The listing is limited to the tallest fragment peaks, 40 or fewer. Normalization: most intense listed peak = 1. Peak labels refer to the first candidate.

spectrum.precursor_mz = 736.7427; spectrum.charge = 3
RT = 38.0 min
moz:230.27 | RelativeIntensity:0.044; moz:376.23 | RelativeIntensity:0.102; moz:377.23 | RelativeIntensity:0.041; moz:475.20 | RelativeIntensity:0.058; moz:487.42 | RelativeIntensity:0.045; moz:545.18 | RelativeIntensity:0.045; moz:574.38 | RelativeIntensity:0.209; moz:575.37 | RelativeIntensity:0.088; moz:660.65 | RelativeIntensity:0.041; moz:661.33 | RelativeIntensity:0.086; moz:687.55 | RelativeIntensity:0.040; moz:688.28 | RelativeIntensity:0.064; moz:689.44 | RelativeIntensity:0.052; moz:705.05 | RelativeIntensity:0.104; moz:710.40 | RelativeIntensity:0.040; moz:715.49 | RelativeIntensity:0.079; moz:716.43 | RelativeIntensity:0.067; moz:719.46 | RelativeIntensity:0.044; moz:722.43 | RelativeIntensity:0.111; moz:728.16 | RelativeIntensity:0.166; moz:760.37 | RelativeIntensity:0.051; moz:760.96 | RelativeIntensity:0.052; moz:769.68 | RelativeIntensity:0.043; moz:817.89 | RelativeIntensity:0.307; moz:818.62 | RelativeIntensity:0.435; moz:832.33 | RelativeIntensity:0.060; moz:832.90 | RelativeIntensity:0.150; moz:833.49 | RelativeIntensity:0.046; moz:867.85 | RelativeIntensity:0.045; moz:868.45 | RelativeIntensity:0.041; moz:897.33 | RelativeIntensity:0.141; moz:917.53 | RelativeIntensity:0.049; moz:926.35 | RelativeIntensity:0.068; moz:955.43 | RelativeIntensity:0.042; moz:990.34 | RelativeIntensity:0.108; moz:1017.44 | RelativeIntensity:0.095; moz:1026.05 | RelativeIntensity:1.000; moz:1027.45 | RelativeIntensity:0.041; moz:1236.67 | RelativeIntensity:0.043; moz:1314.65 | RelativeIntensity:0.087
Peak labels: 376.23 (y1) | 475.20 (y2) | 574.38 (y3) | 818.62 (y5) | 1236.67 (y9) | 832.90 (y13^2+) | 897.33 (y14^2+) | 545.18 (b2) | 715.49 (b4) | 660.65 (b9^2+) | 760.37 (b11^2+) | 817.89 (b12^2+) | 955.43 (b6-17) | 575.37 (y3 isotope)
Best match: [+229.1629]-WEGITRPYSAEDVVK[+229.1629] [confident]
Elemental formula: C95[13C]8H160N22[15N]2O29
Calculated monoisotopic mass: 2207.1992 Da
Precursor error: +3.2 ppm
Intensity explained: 40%
Cleavages seen: 10 of 14
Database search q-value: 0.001
Source protein: Isocitrate lyase (aceA, P0A9G6)
Residues: 20-34
Order not shown by the fragments: G3-I4, T5-R6, P7-S9

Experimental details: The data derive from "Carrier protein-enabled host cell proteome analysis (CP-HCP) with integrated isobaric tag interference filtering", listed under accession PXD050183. The sample analysed here came from Escherichia coli. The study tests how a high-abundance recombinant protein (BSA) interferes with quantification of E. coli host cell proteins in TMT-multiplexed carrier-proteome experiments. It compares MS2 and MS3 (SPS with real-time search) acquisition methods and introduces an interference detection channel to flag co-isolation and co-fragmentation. DH5-alpha E. coli grown in LB, lysed, trypsin-digested, TMT-labelled and multiplexed with varying carrier proteome and BSA; analysed on Orbitrap Fusion by data-dependent MS2 or SPS-MS3 with real-time search. Experimental condition: strain: DH5-alpha; material: cell lysate digest; medium: LB broth. Digestion: trypsin. Mass spectrometer: Orbitrap Fusion. Fragmentation method: CID. Expect fragment mass errors of up to 0.5 m/z.